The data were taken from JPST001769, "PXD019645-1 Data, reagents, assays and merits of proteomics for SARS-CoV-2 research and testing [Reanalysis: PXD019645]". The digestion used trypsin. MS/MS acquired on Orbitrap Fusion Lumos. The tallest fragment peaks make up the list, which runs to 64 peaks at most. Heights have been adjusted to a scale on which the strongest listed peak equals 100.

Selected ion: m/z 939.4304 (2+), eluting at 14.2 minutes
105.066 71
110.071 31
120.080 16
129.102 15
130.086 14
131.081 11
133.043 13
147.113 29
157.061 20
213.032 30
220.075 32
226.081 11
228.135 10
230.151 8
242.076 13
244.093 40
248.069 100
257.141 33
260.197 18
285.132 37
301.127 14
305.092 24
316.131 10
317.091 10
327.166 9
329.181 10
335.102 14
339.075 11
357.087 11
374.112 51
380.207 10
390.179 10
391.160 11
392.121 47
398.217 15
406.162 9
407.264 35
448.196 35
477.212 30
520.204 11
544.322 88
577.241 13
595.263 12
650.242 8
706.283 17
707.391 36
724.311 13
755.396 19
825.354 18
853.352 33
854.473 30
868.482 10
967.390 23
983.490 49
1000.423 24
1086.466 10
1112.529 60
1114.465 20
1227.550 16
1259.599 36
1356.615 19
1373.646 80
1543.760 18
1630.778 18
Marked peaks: y1 +K at 147.113 | y2 +L at 260.197 | y3 +F at 407.264 | y4 +H at 544.322 | y5 +Y at 707.391 | y7 +EF at 983.490 | y8 +E at 1112.529 | y9 +F at 1259.599 | y10 +N at 1373.646 | y12 +GI at 1543.760 | y13 +S at 1630.778 | b2 +SC[+57.0215] at 248.069 | b3 +S at 335.102 | b4 +G at 392.121 | y1-H2O at 129.102 | y1-NH3 at 130.086 | y10-NH3 at 1356.615 | b3-H2O at 317.091 | b4-H2O at 374.112 | a2 at 220.075 | int(IN) at 228.135 | int(HF-CO) at 257.141 | int(HF) at 285.132 | int(YH) at 301.127 | int(C[+57.0215]SG) at 305.092 | int(NFE) at 391.160 | int(HFL) at 398.217 | int(FEE) at 406.162 | int(FYH) at 448.196 | int(NFEE) at 520.204 | int(EFYH) at 577.241 | int(FYHF) at 595.263 | Imm-H at 110.071 | Imm-F at 120.080 | Imm-C(cam) at 133.043
Candidates:
1. SC[+57.0215]SGINFEEFYHFLK [99%]
Error: +0.4 ppm
Bond coverage: 12 of 14
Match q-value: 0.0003
Residues whose order the peaks leave open: S1-C2, E9-F10